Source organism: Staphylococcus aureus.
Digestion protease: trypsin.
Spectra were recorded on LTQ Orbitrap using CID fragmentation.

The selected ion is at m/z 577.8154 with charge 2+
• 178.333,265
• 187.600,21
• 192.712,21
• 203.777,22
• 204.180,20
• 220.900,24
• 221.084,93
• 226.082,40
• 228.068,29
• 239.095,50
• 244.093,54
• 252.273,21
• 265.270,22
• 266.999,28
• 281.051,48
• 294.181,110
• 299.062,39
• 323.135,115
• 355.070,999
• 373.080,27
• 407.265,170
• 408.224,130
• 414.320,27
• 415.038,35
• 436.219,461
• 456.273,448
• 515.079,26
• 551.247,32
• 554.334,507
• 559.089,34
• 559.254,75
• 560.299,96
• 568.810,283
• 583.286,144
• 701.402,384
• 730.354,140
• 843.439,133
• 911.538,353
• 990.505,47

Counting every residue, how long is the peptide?
A total of 9 residues.

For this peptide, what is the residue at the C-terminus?
Lysine, i.e. K.

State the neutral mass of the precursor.
(m/z − 1.00728) × 2 = 1153.616 Da.

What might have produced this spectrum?
1. ENPLFFLFK (confidence 0.99)

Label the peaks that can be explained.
[(226.082, "b2-H2O"), (244.093, "b2"), (294.181, "y2"), (323.135, "b3-H2O"), (407.265, "y3"), (436.219, "b4-H2O"), (456.273, "y7++"), (554.334, "y4"), (568.810, "precursor-H2O++"), (583.286, "b5-H2O"), (701.402, "y5"), (730.354, "b6-H2O"), (843.439, "b7-H2O"), (911.538, "y7"), (990.505, "b8-H2O")]

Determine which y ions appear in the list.
y2, y3, y4, y5 and y7.